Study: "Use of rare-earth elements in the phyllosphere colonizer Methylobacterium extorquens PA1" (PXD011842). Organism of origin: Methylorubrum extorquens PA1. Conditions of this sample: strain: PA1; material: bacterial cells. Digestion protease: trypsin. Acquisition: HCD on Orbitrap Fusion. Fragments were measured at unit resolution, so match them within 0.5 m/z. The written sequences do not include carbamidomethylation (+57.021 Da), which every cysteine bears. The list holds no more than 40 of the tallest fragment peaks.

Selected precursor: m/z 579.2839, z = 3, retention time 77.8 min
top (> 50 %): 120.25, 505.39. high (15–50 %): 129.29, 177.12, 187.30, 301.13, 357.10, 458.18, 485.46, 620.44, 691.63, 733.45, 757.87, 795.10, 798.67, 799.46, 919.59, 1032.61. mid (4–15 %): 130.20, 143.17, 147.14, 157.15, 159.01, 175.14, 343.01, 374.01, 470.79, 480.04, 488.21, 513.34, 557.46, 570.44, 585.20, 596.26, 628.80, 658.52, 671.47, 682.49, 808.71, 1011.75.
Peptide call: FGQFSHLWIDMAQR
Assignment confidence: 0.99
PTMs: none
Formula: C80H114N22O20S
Error: -0.1 ppm
Explained intensity: 50%
Bonds covered: 9 of 13
Neutral mass: 1734.830 Da
Labelled peaks:
- 120.25: immonium F
- 157.15: y1-H2O
- 159.01: immonium W
- 175.14: y1
- 177.12: a2
- 488.21: y4-NH3
- 505.39: y4
- 585.20: y9^2+
- 620.44: y5
- 628.80: y10^2+
- 733.45: y6
- 795.10: y13^2+
- 919.59: y7
- 1032.61: y8